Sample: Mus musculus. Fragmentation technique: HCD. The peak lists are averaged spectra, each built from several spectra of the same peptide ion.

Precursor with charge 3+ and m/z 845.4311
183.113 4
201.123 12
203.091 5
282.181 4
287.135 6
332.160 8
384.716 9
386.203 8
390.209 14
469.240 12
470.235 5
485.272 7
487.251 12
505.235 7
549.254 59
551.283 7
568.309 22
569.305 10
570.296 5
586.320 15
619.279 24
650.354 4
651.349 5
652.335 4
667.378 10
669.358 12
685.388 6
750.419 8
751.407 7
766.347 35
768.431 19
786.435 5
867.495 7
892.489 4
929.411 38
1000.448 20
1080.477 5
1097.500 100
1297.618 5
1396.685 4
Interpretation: AFLGHNVTNAVITVPAYFNDSQR 90%
Chemical formula: C114H172N32O34 | Explained intensity: 62% | Backbone bonds with an ion: 8 of 22 | Source protein: Heat shock 70 kDa protein 1-like (Hspa1l, P16627) | Location: 135-157 | Protein's organism: Mus musculus
Fragment annotation:
183.113,internal VT-H2O
201.123,internal VT
287.135,internal TNA
332.160,internal PAY
386.203,internal VTNA
390.209,y3
505.235,y4
549.254,y9²⁺
619.279,y5
766.347,y6
929.411,y7
1000.448,y8
1080.477,y9-NH3
1097.500,y9
1297.618,y11